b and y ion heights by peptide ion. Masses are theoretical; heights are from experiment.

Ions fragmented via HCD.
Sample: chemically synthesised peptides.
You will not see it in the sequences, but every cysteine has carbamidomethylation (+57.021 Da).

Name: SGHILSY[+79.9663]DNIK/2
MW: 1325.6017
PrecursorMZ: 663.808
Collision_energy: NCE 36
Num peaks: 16
147.113 150 y1
260.197 50 y2
282.120 999 b3
374.240 100 y3
395.204 240 b4
477.192 20 b8²⁺
489.267 50 y4
508.288 100 b5
591.781 50 y9²⁺
595.320 30 b6
732.296 40 y5
819.328 180 y6
932.412 340 y7
953.376 40 b8
1045.497 150 y8
1067.419 50 b9

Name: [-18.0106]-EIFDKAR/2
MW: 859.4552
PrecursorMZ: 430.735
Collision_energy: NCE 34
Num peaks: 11
175.119 310 y1
225.123 60 b2
245.143 140 y4²⁺
246.156 500 y2
318.677 809 y5²⁺
372.192 40 b3
374.251 999 y3
487.219 10 b4
489.278 999 y4
636.346 549 y5
686.351 20 b6

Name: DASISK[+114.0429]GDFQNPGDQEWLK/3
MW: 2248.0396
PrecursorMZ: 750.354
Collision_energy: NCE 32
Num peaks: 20
147.113 200 y1
187.071 380 b2
260.197 140 y2
274.103 340 b3
387.187 80 b4
446.276 150 y3
486.743 340 y8²⁺
575.319 40 y4
703.377 160 y5
716.357 40 b6
818.404 120 y6
875.426 290 y7
888.406 70 b8
931.937 50 y15²⁺
972.479 999 y8
988.479 40 y16²⁺
995.432 50 b17²⁺
1086.521 220 y9
1361.648 40 y11
1533.697 50 y13

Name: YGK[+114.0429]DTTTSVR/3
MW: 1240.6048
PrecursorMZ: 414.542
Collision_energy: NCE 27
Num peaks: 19
175.119 80 y1
181.113 10 y3²⁺
221.092 40 b2
231.637 70 y4²⁺
274.187 90 y2
282.161 20 y5²⁺
289.632 10 b4²⁺
340.156 30 b5²⁺
361.219 579 y3
390.680 10 b6²⁺
441.204 20 b7²⁺
462.267 999 y4
511.267 60 y8²⁺
539.778 30 y9²⁺
563.315 240 y5
578.257 50 b4
664.362 70 y6
679.305 60 b5
779.389 110 y7